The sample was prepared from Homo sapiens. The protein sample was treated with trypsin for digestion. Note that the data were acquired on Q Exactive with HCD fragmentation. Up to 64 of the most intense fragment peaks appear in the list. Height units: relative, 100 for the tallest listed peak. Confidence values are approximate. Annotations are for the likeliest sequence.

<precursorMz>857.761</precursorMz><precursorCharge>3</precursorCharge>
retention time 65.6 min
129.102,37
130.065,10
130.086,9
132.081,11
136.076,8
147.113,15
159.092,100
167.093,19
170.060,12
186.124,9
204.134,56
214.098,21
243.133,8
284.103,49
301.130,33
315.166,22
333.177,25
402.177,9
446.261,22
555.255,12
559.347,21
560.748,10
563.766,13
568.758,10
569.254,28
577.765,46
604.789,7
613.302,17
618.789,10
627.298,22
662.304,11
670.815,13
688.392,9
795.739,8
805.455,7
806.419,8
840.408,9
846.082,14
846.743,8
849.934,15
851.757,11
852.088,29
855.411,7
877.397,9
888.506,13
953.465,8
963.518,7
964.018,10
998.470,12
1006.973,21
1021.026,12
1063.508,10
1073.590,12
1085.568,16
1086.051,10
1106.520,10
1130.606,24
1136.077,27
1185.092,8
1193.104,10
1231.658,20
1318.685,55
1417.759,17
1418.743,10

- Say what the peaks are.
  147.113 y1 | 204.134 y2 | 333.177 y3 | 167.093 y3++ | 446.261 y4 | 559.347 y5 | 688.392 y6 | 888.506 y8 | 1073.590 y11 | 1130.606 y12 | 1231.658 y13 | 1318.685 y14 | 1417.759 y15 | 806.419 y16++ | 849.934 y17++ | 963.518 y19++ | 1021.026 y20++ | 1085.568 y21++ | 1136.077 y22++ | 1193.104 y23++ | 795.739 y23+++ | 301.130 b2 | 402.177 b3 | 577.765 b9++ | 627.298 b10++ | 670.815 b11++ | 1006.973 b19++ | 1063.508 b20++ | 129.102 y1-H2O | 130.086 y1-NH3 | 186.124 y2-H2O | 315.166 y3-H2O | 284.103 b2-NH3 | 855.411 b7-H2O | 568.758 b9-H2O++ | 569.254 b9-NH3++ | 618.789 b10-NH3++ | 662.304 b11-NH3++ | 877.397 b17-NH3++ | 998.470 b19-NH3++ | 851.757 prec-H2O+++ | 852.088 prec-NH3+++ | 243.133 int. LE | 159.092 Imm-W | 964.018 y19++ iso1

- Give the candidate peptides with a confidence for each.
  WNTEDKVSH(+57.02)VSTGGGASLELLEGK (confidence 90%)